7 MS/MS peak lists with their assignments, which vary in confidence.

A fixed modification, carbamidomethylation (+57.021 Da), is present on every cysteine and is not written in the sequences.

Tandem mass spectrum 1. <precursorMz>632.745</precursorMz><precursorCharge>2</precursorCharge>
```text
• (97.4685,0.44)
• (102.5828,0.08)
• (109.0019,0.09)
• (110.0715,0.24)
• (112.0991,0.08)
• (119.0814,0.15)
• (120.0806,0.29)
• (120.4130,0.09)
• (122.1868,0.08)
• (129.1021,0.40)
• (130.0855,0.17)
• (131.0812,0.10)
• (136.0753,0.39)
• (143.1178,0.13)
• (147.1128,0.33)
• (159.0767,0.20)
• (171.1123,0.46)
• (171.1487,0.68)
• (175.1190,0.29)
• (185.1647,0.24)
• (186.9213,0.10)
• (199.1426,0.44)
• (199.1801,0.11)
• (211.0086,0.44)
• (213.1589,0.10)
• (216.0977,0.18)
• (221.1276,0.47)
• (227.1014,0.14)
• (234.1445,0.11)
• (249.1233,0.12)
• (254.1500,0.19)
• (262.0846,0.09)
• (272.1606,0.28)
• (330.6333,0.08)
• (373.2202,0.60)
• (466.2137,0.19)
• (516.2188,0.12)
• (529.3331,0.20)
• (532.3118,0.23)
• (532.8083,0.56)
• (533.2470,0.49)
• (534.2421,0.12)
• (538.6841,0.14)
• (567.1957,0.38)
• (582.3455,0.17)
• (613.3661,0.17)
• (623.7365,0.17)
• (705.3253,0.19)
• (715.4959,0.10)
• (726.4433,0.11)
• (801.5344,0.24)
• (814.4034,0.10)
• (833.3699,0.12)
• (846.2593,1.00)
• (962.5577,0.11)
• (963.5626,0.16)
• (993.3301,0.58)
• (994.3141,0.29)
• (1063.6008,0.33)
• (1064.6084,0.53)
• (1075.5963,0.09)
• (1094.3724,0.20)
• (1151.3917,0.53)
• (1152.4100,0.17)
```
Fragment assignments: no assignments
Assignment: no peptide assigned

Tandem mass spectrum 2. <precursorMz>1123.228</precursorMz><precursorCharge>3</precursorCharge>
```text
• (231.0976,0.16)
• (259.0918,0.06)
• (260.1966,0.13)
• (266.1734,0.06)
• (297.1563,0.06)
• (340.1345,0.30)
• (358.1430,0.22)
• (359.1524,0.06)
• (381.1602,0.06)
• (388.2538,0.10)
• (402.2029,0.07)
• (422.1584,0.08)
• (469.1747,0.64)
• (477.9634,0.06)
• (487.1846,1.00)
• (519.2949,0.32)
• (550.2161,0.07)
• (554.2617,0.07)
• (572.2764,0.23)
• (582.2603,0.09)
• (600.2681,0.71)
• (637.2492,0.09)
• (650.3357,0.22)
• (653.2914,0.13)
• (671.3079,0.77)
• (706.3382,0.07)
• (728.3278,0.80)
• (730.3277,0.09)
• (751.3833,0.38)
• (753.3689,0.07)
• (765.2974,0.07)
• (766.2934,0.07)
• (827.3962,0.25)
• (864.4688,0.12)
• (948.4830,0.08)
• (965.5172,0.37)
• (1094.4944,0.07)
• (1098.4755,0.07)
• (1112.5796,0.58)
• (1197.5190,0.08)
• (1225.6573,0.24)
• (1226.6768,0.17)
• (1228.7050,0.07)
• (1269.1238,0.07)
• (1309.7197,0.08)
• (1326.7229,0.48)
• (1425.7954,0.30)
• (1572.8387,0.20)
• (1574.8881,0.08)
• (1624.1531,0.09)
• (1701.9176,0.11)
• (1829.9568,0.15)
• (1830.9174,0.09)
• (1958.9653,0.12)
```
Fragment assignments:
260.1966: y2
388.2538: y3
402.2029: internal SVSQ
422.1584: internal YEE
519.2949: y4
550.2161: internal QYEE
650.3357: y5
751.3833: y6
864.4688: y7
948.4830: y8-NH3
965.5172: y8
1112.5796: y9
1225.6573: y10
1226.6768: y10 isotope
1326.7229: y11
1425.7954: y12
1572.8387: y13
1829.9568: y15
1958.9653: y16
Assignment: CLTEIAGVSVSQYEEQFVTLFTLTMMQLK selected as M+1
Estimated confidence: 99%
Competing matches: none found

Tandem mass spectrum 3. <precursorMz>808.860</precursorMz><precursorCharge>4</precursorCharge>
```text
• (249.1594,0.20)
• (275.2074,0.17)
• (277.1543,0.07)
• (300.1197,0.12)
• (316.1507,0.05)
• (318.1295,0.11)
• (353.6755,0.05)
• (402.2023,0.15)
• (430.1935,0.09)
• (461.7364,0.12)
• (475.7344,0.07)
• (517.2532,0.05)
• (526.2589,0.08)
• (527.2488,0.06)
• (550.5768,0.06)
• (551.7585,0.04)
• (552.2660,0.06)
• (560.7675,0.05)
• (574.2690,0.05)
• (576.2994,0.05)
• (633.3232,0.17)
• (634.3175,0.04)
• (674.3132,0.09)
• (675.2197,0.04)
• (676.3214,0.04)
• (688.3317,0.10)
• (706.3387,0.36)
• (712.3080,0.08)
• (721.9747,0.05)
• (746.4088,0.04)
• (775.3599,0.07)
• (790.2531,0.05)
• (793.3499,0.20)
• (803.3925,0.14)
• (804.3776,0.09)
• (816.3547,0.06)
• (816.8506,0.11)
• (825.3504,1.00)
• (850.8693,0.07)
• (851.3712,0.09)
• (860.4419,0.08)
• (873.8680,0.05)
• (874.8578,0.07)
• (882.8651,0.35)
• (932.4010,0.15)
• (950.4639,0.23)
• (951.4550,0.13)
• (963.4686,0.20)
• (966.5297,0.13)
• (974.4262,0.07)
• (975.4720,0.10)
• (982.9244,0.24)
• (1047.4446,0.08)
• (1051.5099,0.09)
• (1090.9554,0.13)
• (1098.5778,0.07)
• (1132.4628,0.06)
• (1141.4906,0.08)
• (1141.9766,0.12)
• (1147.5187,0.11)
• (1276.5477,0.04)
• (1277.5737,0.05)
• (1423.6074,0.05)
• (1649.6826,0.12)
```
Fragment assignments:
249.1594: a2
275.2074: y2
277.1543: b2
300.1197: internal TSE-H2O
316.1507: internal TVD
318.1295: internal TSE
353.6755: b6++
402.2023: b7++
430.1935: internal KGED
475.7344: b8++
517.2532: b9-H2O++
526.2589: b9++
550.5768: y15+++
560.7675: b10-H2O++
574.2690: y11++
576.2994: y5
633.3232: y6
634.3175: y6 isotope
675.2197: internal PEM[+15.9949]EGD
676.3214: b12-NH3++
688.3317: b6-H2O
706.3387: b6
712.3080: y13++
746.4088: y7
793.3499: y15-CH4SO++
803.3925: b7
816.3547: y15-H2O++
816.8506: y15-NH3++
825.3504: y15++
850.8693: y16-CH4SO++
851.3712: y16-CH4SO++ isotope
860.4419: y8
873.8680: y16-H2O++
882.8651: y16++
932.4010: y17++
950.4639: b8
951.4550: b8 isotope
974.4262: y18-NH3++
975.4720: y9
982.9244: y18++
1047.4446: y19++
1051.5099: b9
1090.9554: y20++
1132.4628: y21-H2O++
1141.4906: y21++
1141.9766: y21++ isotope
1147.5187: y11
1276.5477: y12
1423.6074: y13
1649.6826: y15
Assignment: YLKGEDPFTSETVDPEM[+15.9949]EGDDNLGGEDKK selected as M+1
Estimated confidence: 99%
Competing matches: none found

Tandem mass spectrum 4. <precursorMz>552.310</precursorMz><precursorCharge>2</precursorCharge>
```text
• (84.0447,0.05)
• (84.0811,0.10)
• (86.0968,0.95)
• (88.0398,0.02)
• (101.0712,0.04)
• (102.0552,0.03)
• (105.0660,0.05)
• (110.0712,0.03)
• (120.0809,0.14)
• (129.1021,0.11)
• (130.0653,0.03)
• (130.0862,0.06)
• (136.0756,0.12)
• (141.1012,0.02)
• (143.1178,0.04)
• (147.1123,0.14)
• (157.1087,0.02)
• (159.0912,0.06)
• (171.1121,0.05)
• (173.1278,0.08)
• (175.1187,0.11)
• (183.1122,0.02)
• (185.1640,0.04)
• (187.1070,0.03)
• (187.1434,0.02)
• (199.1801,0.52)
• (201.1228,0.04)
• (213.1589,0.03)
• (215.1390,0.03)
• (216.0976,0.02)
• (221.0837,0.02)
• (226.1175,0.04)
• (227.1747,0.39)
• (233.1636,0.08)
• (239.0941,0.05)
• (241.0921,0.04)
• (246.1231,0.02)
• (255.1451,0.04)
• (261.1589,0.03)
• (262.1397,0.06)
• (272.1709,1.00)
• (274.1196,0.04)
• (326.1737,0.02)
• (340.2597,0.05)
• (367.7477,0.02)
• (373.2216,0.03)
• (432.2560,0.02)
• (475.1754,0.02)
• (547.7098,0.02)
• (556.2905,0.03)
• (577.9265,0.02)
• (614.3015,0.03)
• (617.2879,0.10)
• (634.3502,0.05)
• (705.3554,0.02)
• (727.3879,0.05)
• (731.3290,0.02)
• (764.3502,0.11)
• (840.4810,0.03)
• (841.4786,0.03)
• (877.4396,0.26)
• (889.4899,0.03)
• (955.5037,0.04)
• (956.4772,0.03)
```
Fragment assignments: no assignments
Assignment: no reliable match

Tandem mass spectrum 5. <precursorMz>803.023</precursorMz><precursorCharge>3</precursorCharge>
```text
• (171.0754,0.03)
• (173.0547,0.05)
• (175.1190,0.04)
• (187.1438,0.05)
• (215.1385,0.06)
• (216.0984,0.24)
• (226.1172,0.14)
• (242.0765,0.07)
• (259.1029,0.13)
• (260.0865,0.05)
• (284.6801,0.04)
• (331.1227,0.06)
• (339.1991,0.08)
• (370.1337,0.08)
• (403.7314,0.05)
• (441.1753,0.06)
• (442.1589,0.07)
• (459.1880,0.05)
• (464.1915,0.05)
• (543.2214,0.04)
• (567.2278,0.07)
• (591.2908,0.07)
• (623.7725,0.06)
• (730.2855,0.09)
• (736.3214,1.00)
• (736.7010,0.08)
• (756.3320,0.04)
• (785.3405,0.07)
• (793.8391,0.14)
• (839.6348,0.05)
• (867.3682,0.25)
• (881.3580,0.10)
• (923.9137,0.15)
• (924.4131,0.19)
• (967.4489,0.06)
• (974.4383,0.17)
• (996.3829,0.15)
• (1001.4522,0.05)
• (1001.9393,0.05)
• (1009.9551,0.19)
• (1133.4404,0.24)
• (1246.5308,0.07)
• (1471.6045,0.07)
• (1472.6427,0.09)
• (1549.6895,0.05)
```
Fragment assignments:
173.0547: b2
175.1190: y1
187.1438: internal TL-CO
215.1385: internal TL
216.0984: internal SQ
226.1172: internal PQ
242.0765: b3-H2O
260.0865: b3
331.1227: internal DSQ
339.1991: internal PQL
370.1337: b4-H2O
441.1753: y7++
442.1589: b5-NH3
459.1880: b5
464.1915: y3
567.2278: y9++
591.2908: internal PQLHD
623.7725: y10++
736.3214: y12++
793.8391: y13++
867.3682: y14++
881.3580: y7
923.9137: y15++
924.4131: y15++ isotope
974.4383: y16++
996.3829: y8
1001.4522: y17-NH3++
1001.9393: y17-NH3++ isotope
1009.9551: y17++
1133.4404: y9
1246.5308: y10
Assignment: GDSQATLFDPQLHDGSCICER selected as M+1
Estimated confidence: 99%
Competing matches: none found

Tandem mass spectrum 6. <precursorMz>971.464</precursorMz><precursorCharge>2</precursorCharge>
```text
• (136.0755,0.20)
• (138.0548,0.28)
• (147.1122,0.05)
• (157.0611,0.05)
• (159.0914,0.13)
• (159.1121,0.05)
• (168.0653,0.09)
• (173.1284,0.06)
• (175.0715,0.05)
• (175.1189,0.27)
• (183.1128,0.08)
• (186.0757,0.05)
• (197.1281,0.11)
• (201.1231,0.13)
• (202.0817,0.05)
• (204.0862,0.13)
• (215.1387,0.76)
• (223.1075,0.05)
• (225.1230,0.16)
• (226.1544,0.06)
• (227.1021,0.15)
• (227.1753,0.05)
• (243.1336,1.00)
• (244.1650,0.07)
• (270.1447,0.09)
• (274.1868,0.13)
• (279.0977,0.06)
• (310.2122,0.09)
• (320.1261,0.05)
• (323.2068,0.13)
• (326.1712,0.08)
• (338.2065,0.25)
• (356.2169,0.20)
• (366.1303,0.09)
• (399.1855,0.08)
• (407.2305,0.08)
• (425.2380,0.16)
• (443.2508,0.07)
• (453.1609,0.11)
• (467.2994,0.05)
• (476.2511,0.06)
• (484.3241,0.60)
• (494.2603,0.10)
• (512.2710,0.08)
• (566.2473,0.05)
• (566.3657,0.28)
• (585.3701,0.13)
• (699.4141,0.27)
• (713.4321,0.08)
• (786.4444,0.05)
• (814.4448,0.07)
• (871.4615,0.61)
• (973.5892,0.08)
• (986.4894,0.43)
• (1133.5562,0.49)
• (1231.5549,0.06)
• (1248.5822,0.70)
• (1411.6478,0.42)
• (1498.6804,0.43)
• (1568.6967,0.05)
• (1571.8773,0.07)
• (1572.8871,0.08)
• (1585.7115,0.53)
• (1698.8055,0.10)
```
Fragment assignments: no assignments
Assignment: no reliable match

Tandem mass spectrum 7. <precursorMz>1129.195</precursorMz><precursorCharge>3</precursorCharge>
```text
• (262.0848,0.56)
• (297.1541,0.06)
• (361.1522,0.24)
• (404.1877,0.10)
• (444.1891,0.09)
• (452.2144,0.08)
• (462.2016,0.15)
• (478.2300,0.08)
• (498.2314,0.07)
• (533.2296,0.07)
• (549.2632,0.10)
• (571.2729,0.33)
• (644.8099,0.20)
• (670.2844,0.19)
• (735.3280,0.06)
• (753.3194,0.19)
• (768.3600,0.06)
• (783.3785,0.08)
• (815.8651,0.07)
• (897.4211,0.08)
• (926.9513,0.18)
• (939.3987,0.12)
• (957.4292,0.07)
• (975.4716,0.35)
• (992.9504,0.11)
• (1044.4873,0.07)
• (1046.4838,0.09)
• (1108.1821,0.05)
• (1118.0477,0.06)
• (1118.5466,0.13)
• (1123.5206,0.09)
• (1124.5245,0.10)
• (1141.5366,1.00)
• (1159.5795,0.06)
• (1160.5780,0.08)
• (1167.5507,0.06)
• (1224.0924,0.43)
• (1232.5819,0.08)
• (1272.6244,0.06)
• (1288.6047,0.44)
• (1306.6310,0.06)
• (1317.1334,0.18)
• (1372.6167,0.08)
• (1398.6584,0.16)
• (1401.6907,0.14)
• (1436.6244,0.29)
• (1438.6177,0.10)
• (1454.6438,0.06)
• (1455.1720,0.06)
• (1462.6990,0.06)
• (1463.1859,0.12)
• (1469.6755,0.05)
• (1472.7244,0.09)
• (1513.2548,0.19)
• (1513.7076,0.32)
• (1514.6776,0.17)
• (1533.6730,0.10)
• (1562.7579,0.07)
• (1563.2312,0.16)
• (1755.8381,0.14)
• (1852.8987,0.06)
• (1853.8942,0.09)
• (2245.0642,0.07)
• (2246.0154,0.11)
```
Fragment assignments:
262.0848: b2
297.1541: b3-CH4SO
361.1522: b3
404.1877: y3
444.1891: b4-H2O
452.2144: internal PPGEA
462.2016: b4
478.2300: internal PPPGE
498.2314: internal PDRE
533.2296: y4
549.2632: internal PPPGEA
571.2729: y9++
644.8099: y10++
670.2844: y5
753.3194: b6
783.3785: y6
815.8651: b13++
897.4211: y7
926.9513: y16++
939.3987: b7
957.4292: b16++
975.4716: y17++
992.9504: b17++
1044.4873: y8
1118.0477: y19++
1118.5466: y19++ isotope
1123.5206: p-NH3+++
1124.5245: y9-NH3
1141.5366: y9
1224.0924: y21++
1288.6047: y10
1317.1334: y22++
1372.6167: b11-CH4SO
1398.6584: y23++
1401.6907: y11
1436.6244: b11
1462.6990: y24++
1463.1859: y24++ isotope
1469.6755: b12-CH4SO
1472.7244: y12
1533.6730: b12
1562.7579: y26++
1755.8381: y15
1852.8987: y16
1853.8942: y16 isotope
2245.0642: b19
Assignment: NM[+15.9949]VTQYWPDREPPPGEAIFPFNIHENDR
Estimated confidence: 99%
Competing matches: none found

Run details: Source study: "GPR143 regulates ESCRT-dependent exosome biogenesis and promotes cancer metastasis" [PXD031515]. The sample was obtained from Homo sapiens. MS instrument: Q Exactive.